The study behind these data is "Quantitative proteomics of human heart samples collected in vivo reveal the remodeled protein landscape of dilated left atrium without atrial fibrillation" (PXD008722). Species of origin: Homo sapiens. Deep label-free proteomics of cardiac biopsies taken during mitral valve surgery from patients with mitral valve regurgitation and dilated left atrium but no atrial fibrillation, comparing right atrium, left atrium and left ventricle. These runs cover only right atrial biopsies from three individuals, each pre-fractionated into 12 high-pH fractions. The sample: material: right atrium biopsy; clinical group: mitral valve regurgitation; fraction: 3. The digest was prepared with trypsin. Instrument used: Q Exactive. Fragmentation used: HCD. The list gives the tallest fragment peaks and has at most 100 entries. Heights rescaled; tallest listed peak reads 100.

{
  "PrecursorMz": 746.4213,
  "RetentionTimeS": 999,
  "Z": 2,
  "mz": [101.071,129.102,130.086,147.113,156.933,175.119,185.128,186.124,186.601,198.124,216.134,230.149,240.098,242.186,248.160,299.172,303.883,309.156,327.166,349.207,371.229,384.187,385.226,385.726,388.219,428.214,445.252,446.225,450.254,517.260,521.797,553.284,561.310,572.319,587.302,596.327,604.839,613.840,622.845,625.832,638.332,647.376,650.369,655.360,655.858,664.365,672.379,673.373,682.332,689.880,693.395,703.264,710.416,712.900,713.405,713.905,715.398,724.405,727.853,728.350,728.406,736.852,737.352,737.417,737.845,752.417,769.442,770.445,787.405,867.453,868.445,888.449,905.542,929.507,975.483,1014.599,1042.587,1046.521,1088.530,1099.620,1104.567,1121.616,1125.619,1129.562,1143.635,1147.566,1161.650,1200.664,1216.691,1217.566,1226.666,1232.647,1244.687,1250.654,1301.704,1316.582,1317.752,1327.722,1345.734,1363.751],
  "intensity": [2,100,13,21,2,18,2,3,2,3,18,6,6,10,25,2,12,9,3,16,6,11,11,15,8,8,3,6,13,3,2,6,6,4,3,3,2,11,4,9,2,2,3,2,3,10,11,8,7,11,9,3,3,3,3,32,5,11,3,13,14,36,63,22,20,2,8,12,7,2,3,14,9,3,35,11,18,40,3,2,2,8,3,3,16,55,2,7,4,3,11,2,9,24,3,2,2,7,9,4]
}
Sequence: LKETDRVSITTTK
Confidence in the match: 99%
Next best: none found
Mods: none | Mass error: -1.6 ppm | Bonds covered: 10 of 12 | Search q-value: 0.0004 | Organism: Homo sapiens | Neutral mass: 1490.828 Da
Annotated peaks:
* 129.102 = y1-H2O
* 130.086 = y1-NH3
* 147.113 = y1
* 230.149 = y2-H2O
* 242.186 = b2
* 248.160 = y2
* 349.207 = y3
* 371.229 = b3
* 450.254 = y4
* 521.797 = b9^2+
* 561.310 = y10^2+
* 572.319 = b10^2+
* 587.302 = b5
* 613.840 = b11-H2O^2+
* 622.845 = b11^2+
* 625.832 = y11^2+
* 650.369 = y6
* 664.365 = b12-H2O^2+
* 673.373 = b12^2+
* 689.880 = y12^2+
* 737.417 = precursor-H2O^2+
* 905.542 = y8
* 929.507 = b8
* 1014.599 = a9
* 1042.587 = b9
* 1121.616 = y10
* 1125.619 = b10-H2O
* 1143.635 = b10
* 1216.691 = a11
* 1226.666 = b11-H2O
* 1232.647 = y11-H2O
* 1244.687 = b11
* 1250.654 = y11
* 1327.722 = b12-H2O
* 1345.734 = b12